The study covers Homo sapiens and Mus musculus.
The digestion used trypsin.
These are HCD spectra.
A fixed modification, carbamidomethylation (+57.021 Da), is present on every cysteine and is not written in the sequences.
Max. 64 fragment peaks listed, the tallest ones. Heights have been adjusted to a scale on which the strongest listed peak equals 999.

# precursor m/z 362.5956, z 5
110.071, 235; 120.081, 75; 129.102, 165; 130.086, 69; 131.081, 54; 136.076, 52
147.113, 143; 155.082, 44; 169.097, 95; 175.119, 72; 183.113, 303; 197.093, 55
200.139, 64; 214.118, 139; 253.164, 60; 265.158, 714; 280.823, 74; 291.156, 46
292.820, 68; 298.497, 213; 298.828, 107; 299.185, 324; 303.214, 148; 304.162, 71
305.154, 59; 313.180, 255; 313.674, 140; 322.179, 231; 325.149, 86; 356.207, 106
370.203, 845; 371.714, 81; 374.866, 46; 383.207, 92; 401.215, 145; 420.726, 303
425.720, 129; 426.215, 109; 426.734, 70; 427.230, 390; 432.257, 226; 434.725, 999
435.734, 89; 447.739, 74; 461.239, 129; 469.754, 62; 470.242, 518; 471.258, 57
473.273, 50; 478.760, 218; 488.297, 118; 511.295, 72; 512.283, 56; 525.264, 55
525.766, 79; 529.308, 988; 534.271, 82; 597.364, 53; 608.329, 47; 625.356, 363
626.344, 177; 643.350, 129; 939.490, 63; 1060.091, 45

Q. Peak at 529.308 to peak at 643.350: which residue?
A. Delta = 114.042; match: asparagine (N) (residue mass 114.043).

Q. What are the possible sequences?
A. LRAFHNEAQVNPERK
How sure: 0.99

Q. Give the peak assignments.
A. 147.113 = y1, 303.214 = y2, 432.257 = y3, 529.308 = y4, 265.158 = y4^2, 643.350 = y5, 322.179 = y5^2, 371.714 = y6^2, 471.258 = y8^2, 488.297 = b4, 625.356 = b5, 313.180 = b5^2, 370.203 = b6^2, 434.725 = b7^2, 470.242 = b8^2, 534.271 = b9^2, 129.102 = y1-H2O, 130.086 = y1-NH3, 511.295 = y4-H2O, 512.283 = y4-NH3, 426.734 = y7-H2O^2, 427.230 = y7-NH3^2, 253.164 = b2-NH3, 608.329 = b5-NH3, 425.720 = b7-H2O^2, 426.215 = b7-NH3^2, 461.239 = b8-H2O^2, 525.264 = b9-H2O^2, 597.364 = a5, 214.118 = internal VN, 110.071 = immonium H, 120.081 = immonium F

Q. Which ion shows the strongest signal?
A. The annotation at m/z 434.725 is b7^2, which stands for the first 7 residues (LRAFHNE), charge 2+.